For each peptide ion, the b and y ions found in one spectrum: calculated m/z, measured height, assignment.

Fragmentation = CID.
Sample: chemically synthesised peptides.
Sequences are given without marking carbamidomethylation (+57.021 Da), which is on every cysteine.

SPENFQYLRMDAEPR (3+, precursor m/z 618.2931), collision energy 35
picco 175.119 int. 10 <y1>
picco 185.092 int. 30 <b2>
picco 272.172 int. 660 <y2>
picco 314.135 int. 80 <b3>
picco 359.663 int. 10 <y6++>
picco 401.214 int. 20 <y3>
picco 428.178 int. 60 <b4>
picco 437.714 int. 230 <y7++>
picco 472.251 int. 240 <y4>
picco 494.256 int. 190 <y8++>
picco 568.280 int. 110 <b9++>
picco 575.246 int. 340 <b5>
picco 587.278 int. 90 <y5>
picco 633.800 int. 10 <b10++>
picco 639.817 int. 450 <y10++>
picco 691.314 int. 190 <b11++>
picco 703.305 int. 40 <b6>
picco 713.351 int. 530 <y11++>
picco 718.319 int. 140 <y6>
picco 726.832 int. 80 <b12++>
picco 770.372 int. 1000 <y12++>
picco 791.354 int. 560 <b13++>
picco 834.894 int. 960 <y13++>
picco 839.880 int. 20 <b14++>
picco 866.368 int. 20 <b7>
picco 883.420 int. 60 <y14++>
picco 979.452 int. 30 <b8>
picco 1135.553 int. 10 <b9>

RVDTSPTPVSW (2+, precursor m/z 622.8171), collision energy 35
picco 205.097 int. 210 <y1>
picco 256.177 int. 10 <b2>
picco 292.129 int. 530 <y2>
picco 371.204 int. 30 <b3>
picco 427.722 int. 30 <b8++>
picco 472.251 int. 140 <b4>
picco 477.256 int. 60 <b9++>
picco 488.250 int. 900 <y4>
picco 520.772 int. 460 <b10++>
picco 559.283 int. 260 <b5>
picco 589.298 int. 20 <y5>
picco 656.336 int. 20 <b6>
picco 686.351 int. 220 <y6>
picco 757.384 int. 1000 <b7>
picco 773.383 int. 80 <y7>
picco 874.430 int. 30 <y8>
picco 953.505 int. 800 <b9>
picco 1040.537 int. 370 <b10>

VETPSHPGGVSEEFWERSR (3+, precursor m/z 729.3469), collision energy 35
picco 229.118 int. 40 <b2>
picco 330.166 int. 30 <b3>
picco 418.252 int. 10 <y3>
picco 440.725 int. 30 <y6++>
picco 505.246 int. 30 <y7++>
picco 524.757 int. 10 <b11++>
picco 651.310 int. 60 <b6>
picco 653.799 int. 1000 <b13++>
picco 662.818 int. 10 <y10++>
picco 691.328 int. 30 <y11++>
picco 719.839 int. 20 <y12++>
picco 768.365 int. 460 <y13++>
picco 836.895 int. 80 <y14++>
picco 880.442 int. 90 <y6>
picco 928.937 int. 740 <y16++>
picco 979.461 int. 300 <y17++>
picco 1043.983 int. 30 <y18++>

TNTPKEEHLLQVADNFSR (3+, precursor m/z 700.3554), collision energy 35
picco 216.098 int. 100 <b2>
picco 262.151 int. 40 <y2>
picco 317.146 int. 120 <b3>
picco 355.167 int. 50 <y6++>
picco 404.701 int. 20 <y7++>
picco 409.219 int. 120 <y3>
picco 414.198 int. 10 <b4>
picco 468.730 int. 80 <y8++>
picco 469.222 int. 350 <b8++>
picco 523.262 int. 390 <y4>
picco 525.764 int. 760 <b9++>
picco 542.293 int. 30 <b5>
picco 581.814 int. 50 <y10++>
picco 582.306 int. 580 <b10++>
picco 638.289 int. 550 <y5>
picco 646.336 int. 760 <b11++>
picco 650.344 int. 90 <y11++>
picco 671.336 int. 270 <b6>
picco 695.870 int. 30 <b12++>
picco 709.326 int. 980 <y6>
picco 714.865 int. 190 <y12++>
picco 731.388 int. 320 <b13++>
picco 779.386 int. 70 <y13++>
picco 788.902 int. 330 <b14++>
picco 800.378 int. 100 <b7>
picco 808.395 int. 970 <y7>
picco 843.434 int. 60 <y14++>
picco 845.923 int. 90 <b15++>
picco 891.960 int. 820 <y15++>
picco 919.458 int. 430 <b16++>
picco 936.453 int. 1000 <y8>
picco 937.437 int. 690 <b8>
picco 942.484 int. 290 <y16++>
picco 962.974 int. 60 <b17++>
picco 999.506 int. 30 <y17++>
picco 1049.537 int. 430 <y9>
picco 1050.521 int. 400 <b9>
picco 1162.621 int. 70 <y10>
picco 1163.605 int. 150 <b10>

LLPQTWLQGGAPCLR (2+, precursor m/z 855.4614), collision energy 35
picco 545.286 int. 220 <y4>
picco 616.324 int. 20 <y5>
picco 673.345 int. 30 <y6>
picco 730.366 int. 80 <y7>
picco 739.414 int. 30 <b6>
picco 742.377 int. 1000 <y13++>
picco 971.509 int. 50 <y9>
picco 980.556 int. 30 <b8>
picco 1037.578 int. 10 <b9>
picco 1094.599 int. 10 <b10>
picco 1157.588 int. 30 <y10>
picco 1165.636 int. 110 <b11>
picco 1258.636 int. 30 <y11>

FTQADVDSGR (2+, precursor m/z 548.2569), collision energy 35
picco 175.119 int. 20 <y1>
picco 232.140 int. 40 <y2>
picco 249.123 int. 210 <b2>
picco 319.172 int. 250 <y3>
picco 324.651 int. 10 <y6++>
picco 360.170 int. 40 <y7++>
picco 377.182 int. 130 <b3>
picco 424.199 int. 670 <y8++>
picco 434.199 int. 550 <y4>
picco 448.219 int. 270 <b4>
picco 474.723 int. 200 <y9++>
picco 533.268 int. 300 <y5>
picco 563.246 int. 140 <b5>
picco 648.295 int. 710 <y6>
picco 662.314 int. 160 <b6>
picco 719.332 int. 1000 <y7>
picco 777.341 int. 110 <b7>
picco 847.390 int. 710 <y8>
picco 864.373 int. 20 <b8>
picco 921.395 int. 10 <b9>
picco 948.438 int. 100 <y9>

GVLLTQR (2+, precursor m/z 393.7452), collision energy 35
picco 157.097 int. 233 <b2>
picco 175.119 int. 47 <y1>
picco 270.181 int. 488 <b3>
picco 303.178 int. 128 <y2>
picco 315.700 int. 872 <y5++>
picco 365.235 int. 23 <y6++>
picco 383.265 int. 500 <b4>
picco 404.225 int. 826 <y3>
picco 484.313 int. 105 <b5>
picco 517.309 int. 768 <y4>
picco 612.372 int. 70 <b6>
picco 630.393 int. 1000 <y5>